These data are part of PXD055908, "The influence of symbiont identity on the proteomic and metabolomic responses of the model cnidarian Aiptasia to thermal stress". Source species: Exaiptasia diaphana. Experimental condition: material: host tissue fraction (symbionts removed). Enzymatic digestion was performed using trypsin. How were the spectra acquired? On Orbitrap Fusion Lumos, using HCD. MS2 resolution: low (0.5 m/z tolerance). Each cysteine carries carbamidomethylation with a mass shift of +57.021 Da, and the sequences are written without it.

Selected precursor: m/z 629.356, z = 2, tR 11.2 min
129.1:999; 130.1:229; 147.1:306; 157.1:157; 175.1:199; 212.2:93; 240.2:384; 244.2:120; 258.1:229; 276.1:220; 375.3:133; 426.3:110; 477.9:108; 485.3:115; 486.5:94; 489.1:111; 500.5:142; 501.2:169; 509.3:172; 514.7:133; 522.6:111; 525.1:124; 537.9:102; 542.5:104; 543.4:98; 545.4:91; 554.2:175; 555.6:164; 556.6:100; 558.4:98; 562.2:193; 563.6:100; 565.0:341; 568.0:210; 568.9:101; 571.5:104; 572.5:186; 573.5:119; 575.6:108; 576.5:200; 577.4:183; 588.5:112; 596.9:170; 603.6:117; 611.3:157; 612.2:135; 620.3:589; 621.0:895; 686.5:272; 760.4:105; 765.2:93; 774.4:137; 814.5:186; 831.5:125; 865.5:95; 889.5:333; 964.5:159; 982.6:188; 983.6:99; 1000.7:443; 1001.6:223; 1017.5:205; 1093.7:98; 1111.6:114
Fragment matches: y1-18 at 129.1, y1 at 147.1, b2-18 at 240.2, b2 at 258.1, y2 at 276.1, y3 at 375.3, b4-18 at 426.3, b5-18 at 554.2, y10^2 at 565.0, prec-18^2 at 620.3, y6 at 686.5, y7 at 814.5, b8-18 at 865.5, b9-18 at 964.5, b9 at 982.6, b9 isotope at 983.6, y9 at 1000.7, y9 isotope at 1001.6, b10-18 at 1093.7, b10 at 1111.6
Candidate: EKGEKPTIVEK
Confidence: 99%
Modifications: none
Bond coverage: 7 of 10
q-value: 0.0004
Species: Exaiptasia diaphana
Neutral mass: 1256.697 Da
Order not shown by the fragments: G3-E4, P6-I8